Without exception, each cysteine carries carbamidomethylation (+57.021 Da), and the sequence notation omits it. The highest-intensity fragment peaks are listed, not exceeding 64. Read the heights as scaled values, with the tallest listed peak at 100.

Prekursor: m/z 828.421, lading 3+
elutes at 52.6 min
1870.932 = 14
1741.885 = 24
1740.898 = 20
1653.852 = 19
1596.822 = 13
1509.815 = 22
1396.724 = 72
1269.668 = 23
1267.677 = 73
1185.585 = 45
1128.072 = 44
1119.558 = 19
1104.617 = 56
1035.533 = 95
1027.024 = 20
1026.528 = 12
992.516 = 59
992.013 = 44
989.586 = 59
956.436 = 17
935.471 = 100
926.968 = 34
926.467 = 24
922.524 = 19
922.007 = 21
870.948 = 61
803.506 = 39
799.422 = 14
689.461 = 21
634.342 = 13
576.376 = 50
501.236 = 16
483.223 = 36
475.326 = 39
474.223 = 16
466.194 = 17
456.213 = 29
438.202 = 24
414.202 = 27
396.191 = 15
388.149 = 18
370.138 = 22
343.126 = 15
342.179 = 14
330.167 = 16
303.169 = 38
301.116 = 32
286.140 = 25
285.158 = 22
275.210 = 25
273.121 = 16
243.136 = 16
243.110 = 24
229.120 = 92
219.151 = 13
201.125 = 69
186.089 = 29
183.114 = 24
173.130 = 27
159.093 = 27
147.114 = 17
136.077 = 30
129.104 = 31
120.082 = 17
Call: IDGQSIESGSIEYDWNLTSLKK (0.99)
Modifications: none
Chemical formula: C109H171N27O39
Monoisotopic mass: 2482.2227 Da
Matched intensity: 79%
From protein: Calreticulin-3 (CALR3, Q96L12)
Location: 186-207
Protein's organism: Homo sapiens
Observed mass: 2482.241 Da
Matched peaks:
129.104: y1-H2O
136.077: immonium Y
147.114: y1
159.093: immonium W
186.089: internal GQ
201.125: a2
229.120: b2
243.136: internal IE
273.121: internal GQS
275.210: y2
286.140: b3
301.116: internal DGQ
330.167: internal SIE
388.149: internal DGQS
396.191: b4-H2O
414.202: b4
475.326: y4
483.223: b5-H2O
501.236: b5
576.376: y5
634.342: y10(2+)
689.461: y6
803.506: y7
870.948: y15(2+)
926.467: y16-H2O(2+)
926.968: y16-NH3(2+)
935.471: y16(2+)
956.436: b10-H2O
989.586: y8
992.013: y17(2+)
992.516: y17(2+) 13C
1026.528: y18-H2O(2+)
1027.024: y18-NH3(2+)
1035.533: y18(2+)
1104.617: y9
1119.558: y20-NH3(2+)
1128.072: y20(2+)
1185.585: y21(2+)
1267.677: y10
1396.724: y11
1509.815: y12
1653.852: y14
1740.898: y15

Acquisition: Sampled organism(s): Homo sapiens. Proteins were proteolysed with trypsin. The peptide ions were fragmented by HCD.